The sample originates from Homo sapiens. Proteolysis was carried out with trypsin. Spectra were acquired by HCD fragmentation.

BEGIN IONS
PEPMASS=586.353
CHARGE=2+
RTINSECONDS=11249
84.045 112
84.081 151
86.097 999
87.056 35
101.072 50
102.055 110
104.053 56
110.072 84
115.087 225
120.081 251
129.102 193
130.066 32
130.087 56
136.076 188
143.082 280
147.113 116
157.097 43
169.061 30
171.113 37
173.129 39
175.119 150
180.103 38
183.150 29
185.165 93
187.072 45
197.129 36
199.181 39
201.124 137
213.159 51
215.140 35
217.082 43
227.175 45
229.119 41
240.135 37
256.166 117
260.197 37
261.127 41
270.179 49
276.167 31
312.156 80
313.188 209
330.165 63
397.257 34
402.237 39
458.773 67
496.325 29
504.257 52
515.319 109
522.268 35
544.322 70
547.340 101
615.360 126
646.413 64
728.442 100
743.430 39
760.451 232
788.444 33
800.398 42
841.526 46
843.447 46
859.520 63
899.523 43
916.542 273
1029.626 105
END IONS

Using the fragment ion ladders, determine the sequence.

Precursor (2+) at m/z 586.353: neutral mass 1170.691 Da.

y series (read from the C-terminus; start 19.018, water plus a proton):
y1 147.113: +128.095 = K
y? 547.340: +400.227 = an unassigned stretch
y? 646.413: +99.073 = V
y? 760.451: +114.038 = N
y? 859.520: +99.069 = V
y? 916.542: +57.022 = G
y? 1029.626: +113.084 = L/I
The gap from the last y ion to the whole peptide (MH+) is 142.07, which corresponds to possibly A + A

Beginning at a proton (1.007), read the b ions from the N-terminus:
b? 143.082: +142.075 = possibly A + A
b? 256.166: +113.084 = L/I
b? 313.188: +57.022 = G

What the steps support is (142.075 Da)LGVNV(400.227 Da)K; they leave the rest open. L is written for L/I.

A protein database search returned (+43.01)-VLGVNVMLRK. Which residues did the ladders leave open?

142.075 Da is (+43.01)-V, whose residues add up to 142.074.
400.227 Da is MLR, whose residues add up to 400.226.
Peptide mass: 1170.691 Da (calculated).

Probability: 99%
Peak identities: 84.081 -> imm K-NH3, 86.097 -> imm L/I, 87.056 -> imm N, 104.053 -> imm M, 115.087 -> a1, 129.102 -> y1-H2O, 130.087 -> y1-NH3, 143.082 -> b1, 147.113 -> y1, 157.097 -> internal GV, 171.113 -> internal LG, 256.166 -> b2, 270.179 -> internal LGV, 313.188 -> b3, 458.773 -> y8++, 515.319 -> y9++, 547.340 -> y4, 646.413 -> y5, 743.430 -> y6-NH3, 760.451 -> y6, 859.520 -> y7, 899.523 -> y8-NH3, 916.542 -> y8, 1029.626 -> y9